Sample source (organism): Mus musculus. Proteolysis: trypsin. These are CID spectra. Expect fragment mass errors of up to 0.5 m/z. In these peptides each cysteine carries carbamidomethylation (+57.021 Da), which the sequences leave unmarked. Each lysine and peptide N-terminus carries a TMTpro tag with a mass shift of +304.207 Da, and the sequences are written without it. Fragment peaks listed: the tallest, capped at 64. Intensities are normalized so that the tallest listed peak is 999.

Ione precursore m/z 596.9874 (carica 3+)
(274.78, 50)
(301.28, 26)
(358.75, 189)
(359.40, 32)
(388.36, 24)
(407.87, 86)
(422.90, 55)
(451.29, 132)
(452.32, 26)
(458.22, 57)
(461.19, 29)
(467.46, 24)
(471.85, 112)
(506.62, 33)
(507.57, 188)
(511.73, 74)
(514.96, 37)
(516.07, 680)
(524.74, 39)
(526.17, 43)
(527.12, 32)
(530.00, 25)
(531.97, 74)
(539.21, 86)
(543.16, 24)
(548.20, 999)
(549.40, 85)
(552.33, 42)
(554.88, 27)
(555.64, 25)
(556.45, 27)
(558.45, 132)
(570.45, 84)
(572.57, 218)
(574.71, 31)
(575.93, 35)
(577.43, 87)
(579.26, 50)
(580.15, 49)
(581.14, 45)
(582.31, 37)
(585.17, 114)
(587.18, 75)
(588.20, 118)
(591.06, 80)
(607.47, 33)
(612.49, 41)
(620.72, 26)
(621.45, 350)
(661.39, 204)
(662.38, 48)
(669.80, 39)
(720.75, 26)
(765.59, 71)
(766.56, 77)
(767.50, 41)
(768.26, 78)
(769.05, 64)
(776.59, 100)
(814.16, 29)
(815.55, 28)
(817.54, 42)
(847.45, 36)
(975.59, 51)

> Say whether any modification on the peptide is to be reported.
Yes, the peptide carries phosphorylation on S3.

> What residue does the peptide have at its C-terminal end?
That is lysine (K).

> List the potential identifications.
RAS[Phospho]DQADLPK
Confidence in the match: 0.99
Other candidates: none close

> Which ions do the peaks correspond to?
y1 at 451.29 | y2 at 548.20 | y3 at 661.39 | y4 at 776.59 | y5 at 847.45 | y6 at 975.59 | b1 at 461.19 | b4++ at 407.87 | b5++ at 471.85 | b6++ at 507.57 | b8++ at 621.45 | b9++ at 669.80 | b3-H3PO4++ at 301.28 | b4-H3PO4++ at 358.75 | b5-H3PO4++ at 422.90 | b6-H3PO4++ at 458.22 | b7-H3PO4++ at 516.07 | b8-H3PO4++ at 572.57 | prec-H2O+++ at 591.06 | y1 iso1 at 452.32 | y3 iso1 at 662.38

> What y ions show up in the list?
y1, y2, y3, y4, y5 and y6.

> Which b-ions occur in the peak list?
b1, b4, b5, b6, b8 and b9.

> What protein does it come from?
Ephexin-1 (Ngef, Q8CHT1), residues 82 to 91.